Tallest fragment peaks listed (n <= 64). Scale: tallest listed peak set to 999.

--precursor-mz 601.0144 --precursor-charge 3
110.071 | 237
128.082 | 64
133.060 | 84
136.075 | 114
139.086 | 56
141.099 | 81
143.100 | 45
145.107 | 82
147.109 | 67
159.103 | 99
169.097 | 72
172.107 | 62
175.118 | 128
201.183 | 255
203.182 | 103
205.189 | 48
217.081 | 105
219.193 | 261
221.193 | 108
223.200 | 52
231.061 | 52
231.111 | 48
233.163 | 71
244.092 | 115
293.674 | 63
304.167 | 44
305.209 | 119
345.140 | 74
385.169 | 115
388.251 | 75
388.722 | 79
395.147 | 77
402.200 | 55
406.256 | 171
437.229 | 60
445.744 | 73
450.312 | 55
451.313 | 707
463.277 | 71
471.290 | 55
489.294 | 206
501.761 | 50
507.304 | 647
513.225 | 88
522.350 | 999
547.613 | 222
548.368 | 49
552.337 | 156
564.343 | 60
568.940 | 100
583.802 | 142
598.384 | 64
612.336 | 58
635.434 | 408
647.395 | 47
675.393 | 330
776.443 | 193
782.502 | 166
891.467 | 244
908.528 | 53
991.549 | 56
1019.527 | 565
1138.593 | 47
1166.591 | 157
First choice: (itraq8)-TTPATDQFLAK(itraq8) (confident)
Cleavages seen: 9 of 10; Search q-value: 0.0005
Peak assignments:
y1 451.313
y2 522.350
y3 635.434
y4 782.502
b1 406.256
b2 507.304
b4 675.393
b5 776.443
b6 891.467
b7 1019.527
b8 1166.591
b2-H2O 489.294
a4 647.395
a8 1138.593
PA internal 169.097
TD internal 217.081
DQ internal 244.092
TDQ internal 345.140
PATD internal 385.169
PATDQ internal 513.225
tag ion 305.209

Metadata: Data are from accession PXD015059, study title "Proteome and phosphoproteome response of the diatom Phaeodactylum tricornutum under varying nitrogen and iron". In terms of species, the sample is from Phaeodactylum tricornutum. Recorded for this sample: material: cells. The peptides come from proteins digested with trypsin. Mass spectrometer: LTQ Orbitrap Velos.